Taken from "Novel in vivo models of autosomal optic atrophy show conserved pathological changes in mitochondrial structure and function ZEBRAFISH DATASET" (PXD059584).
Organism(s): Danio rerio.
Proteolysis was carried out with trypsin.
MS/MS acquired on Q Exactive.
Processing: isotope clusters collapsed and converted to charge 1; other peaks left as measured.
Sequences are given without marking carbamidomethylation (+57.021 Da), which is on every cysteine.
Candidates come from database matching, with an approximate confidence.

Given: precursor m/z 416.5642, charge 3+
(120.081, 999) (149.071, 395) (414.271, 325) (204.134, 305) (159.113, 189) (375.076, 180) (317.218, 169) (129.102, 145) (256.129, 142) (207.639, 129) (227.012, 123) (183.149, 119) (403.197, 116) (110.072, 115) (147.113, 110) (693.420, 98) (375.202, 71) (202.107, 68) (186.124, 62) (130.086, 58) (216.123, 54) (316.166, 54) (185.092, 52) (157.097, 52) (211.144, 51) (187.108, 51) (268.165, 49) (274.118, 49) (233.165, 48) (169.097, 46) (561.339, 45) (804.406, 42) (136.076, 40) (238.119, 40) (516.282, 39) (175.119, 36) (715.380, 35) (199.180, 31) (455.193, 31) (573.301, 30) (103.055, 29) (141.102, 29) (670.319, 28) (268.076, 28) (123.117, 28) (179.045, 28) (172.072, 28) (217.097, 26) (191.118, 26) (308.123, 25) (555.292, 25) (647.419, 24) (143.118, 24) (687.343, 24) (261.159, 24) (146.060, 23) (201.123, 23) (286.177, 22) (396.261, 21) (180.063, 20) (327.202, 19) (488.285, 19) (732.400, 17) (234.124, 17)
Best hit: SPAFLGNFPLGK [confident, 99%]
Elemental formula: C60H90N14O15
Species: Danio rerio
Order taken from the database: S1-P2
Explained peaks: 120.081 = imm F, 129.102 = y1-H2O, 130.086 = y1-NH3, 141.102 = int PA-CO, 147.113 = y1, 157.097 = a2, 159.113 = y3^2, 169.097 = int PA, 172.072 = int GN, 183.149 = int PL-CO, 185.092 = b2, 186.124 = y2-H2O, 187.108 = y2-NH3, 204.134 = y2, 207.639 = y4^2, 211.144 = int PL, 233.165 = int FL-CO, 238.119 = b3-H2O, 256.129 = b3, 261.159 = int FL, 268.165 = int PLG, 316.166 = int PAF, 317.218 = y3, 375.202 = a4, 396.261 = y4-H2O, 403.197 = b4, 414.271 = y4, 488.285 = a5, 516.282 = b5, 555.292 = b6-H2O, 561.339 = y5, 573.301 = b6, 670.319 = b7-NH3, 687.343 = b7, 715.380 = y7-NH3, 732.400 = y7